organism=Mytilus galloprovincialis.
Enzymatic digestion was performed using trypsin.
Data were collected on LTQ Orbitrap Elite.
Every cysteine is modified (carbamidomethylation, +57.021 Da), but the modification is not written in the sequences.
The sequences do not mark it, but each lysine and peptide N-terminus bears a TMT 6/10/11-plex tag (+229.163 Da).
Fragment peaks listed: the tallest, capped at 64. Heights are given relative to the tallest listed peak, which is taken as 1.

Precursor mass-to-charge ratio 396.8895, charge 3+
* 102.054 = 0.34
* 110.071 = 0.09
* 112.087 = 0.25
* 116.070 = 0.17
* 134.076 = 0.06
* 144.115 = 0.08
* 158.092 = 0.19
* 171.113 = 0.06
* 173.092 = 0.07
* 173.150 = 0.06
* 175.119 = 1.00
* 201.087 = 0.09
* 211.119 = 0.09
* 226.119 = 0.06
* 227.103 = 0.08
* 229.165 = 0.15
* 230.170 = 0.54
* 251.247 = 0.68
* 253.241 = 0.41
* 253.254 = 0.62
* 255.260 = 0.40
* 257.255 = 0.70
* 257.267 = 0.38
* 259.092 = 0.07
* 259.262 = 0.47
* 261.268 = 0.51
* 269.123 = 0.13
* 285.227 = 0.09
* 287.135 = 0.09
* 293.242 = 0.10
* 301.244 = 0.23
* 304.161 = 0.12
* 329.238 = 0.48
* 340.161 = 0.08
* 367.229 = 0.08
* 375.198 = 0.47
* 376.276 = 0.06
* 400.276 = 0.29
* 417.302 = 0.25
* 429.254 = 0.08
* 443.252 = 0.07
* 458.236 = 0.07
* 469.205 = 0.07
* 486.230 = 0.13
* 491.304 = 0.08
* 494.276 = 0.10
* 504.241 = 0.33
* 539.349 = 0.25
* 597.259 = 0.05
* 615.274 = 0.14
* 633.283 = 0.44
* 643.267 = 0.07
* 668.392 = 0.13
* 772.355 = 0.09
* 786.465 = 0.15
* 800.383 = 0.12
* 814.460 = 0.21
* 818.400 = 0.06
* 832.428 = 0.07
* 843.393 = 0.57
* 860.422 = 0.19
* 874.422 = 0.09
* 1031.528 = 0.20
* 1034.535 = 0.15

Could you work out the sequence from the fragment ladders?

The precursor at m/z 396.8895, charge 3+, has a neutral mass of 1187.647 Da.

The y series goes from the C-terminus, and its starting value is water plus a proton (19.018):
y1 175.119: +156.101 = R
y2 304.161: +129.042 = E
y3 375.198: +71.037 = A
y4 504.241: +129.043 = E
y5 633.283: +129.042 = E
y7 860.422: +227.139 = possibly A + R, or L/I + N, or Q + V (order not shown)
MH+ exceeds the last y ion by 328.23, corresponding to V with the terminal +229.16

Here is the b series, read from the N-terminus and starting from a proton (1.007):
b1 329.238: +328.231 = V with the terminal +229.16
b2 400.276: +71.038 = A
b 814.460: +414.184 = an unassigned stretch
Gap between the last b ion and the whole peptide (MH+, less water): 356.18 = an unassigned stretch

Across the two ladders, b 400.276 to the complement of y 633.283: 156.10 = R

Matched to VAREEAER, 1187.646 Da calc.

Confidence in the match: 99%
What each peak is: {"102.05": "immonium E", "112.09": "immonium R-NH3", "158.09": "y1-NH3", "175.12": "y1", "230.17": "cleaved tag", "287.14": "y2-NH3", "301.24": "a1", "304.16": "y2", "329.24": "b1", "375.20": "y3", "400.28": "b2", "443.25": "b6++", "486.23": "y4-H2O", "504.24": "y4", "539.35": "b3-NH3", "615.27": "y5-H2O", "633.28": "y5", "668.39": "b4-NH3", "772.36": "y6-NH3", "786.47": "a5", "814.46": "b5", "843.39": "y7-NH3", "860.42": "y7"}